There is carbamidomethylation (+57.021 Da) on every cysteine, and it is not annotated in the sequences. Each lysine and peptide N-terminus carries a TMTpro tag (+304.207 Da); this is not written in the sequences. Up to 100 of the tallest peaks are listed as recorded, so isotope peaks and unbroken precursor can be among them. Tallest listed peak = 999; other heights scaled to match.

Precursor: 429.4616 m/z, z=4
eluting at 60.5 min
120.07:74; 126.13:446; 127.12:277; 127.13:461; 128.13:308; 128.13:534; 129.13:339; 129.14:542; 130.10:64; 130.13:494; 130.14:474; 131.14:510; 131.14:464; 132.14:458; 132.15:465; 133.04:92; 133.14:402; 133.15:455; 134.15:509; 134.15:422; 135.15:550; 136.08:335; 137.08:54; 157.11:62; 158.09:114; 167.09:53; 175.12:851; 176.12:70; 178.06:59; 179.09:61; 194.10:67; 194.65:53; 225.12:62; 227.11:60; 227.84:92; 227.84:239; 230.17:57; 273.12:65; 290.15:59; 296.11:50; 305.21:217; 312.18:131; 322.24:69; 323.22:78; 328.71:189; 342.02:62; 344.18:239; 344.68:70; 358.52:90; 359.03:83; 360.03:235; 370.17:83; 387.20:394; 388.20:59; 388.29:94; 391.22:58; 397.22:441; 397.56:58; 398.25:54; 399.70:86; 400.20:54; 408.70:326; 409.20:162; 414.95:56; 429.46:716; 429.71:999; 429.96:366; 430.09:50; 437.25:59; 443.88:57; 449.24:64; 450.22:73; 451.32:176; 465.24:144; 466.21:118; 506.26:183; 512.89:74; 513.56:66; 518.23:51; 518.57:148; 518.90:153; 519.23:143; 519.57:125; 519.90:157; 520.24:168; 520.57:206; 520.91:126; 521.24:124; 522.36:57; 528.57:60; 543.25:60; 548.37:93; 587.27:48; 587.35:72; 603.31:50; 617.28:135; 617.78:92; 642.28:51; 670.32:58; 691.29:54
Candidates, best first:
* CYRDEGSRPDR: 99%
Bond coverage: 8 of 10
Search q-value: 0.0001
Protein: Aspartate--tRNA ligase, mitochondrial (DARS2, Q6PI48)
Residues: 264-274
Species: Homo sapiens
Precursor neutral mass: 1713.817 Da
Residues the ladder does not order: Y2-R3, S7-R8
Peak assignments:
mz,ion
175.12,y1
290.15,y2
387.20,y3
194.10,y3²⁺
344.18,y6²⁺
408.70,y7²⁺
466.21,y8²⁺
465.24,b1
450.22,b4²⁺
543.25,b6²⁺
157.11,y1-H2O
158.09,y1-NH3
273.12,y2-NH3
370.17,y3-NH3
670.32,y6-NH3
399.70,y7-H2O²⁺
617.28,y10-NH3²⁺
437.25,a1
429.46,parent⁴⁺
133.04,Imm-C(cam)
136.08,Imm-Y
305.21,cleaved tag
126.13,tag reporter
127.12,tag reporter
127.13,tag reporter
128.13,tag reporter
128.13,tag reporter
129.13,tag reporter
129.14,tag reporter
130.13,tag reporter
130.14,tag reporter
131.14,tag reporter
131.14,tag reporter
132.14,tag reporter
132.15,tag reporter
133.14,tag reporter
133.15,tag reporter
134.15,tag reporter
134.15,tag reporter
135.15,tag reporter
137.08,Imm-Y isotope
176.12,y1 isotope
344.68,y6²⁺ isotope
388.20,y3 isotope
400.20,y7-H2O²⁺ isotope
409.20,y7²⁺ isotope
429.71,parent⁴⁺ isotope
429.96,parent⁴⁺ 2nd isotope
617.78,y10-NH3²⁺ isotope

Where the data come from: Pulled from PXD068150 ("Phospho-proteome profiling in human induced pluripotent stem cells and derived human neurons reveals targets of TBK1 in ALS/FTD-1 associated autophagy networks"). Species sampled: Homo sapiens. The sample: method: TMTpro 18-plex, Orbitrap HCD MS2. Digestion of the proteins employed trypsin. Fragmentation = HCD.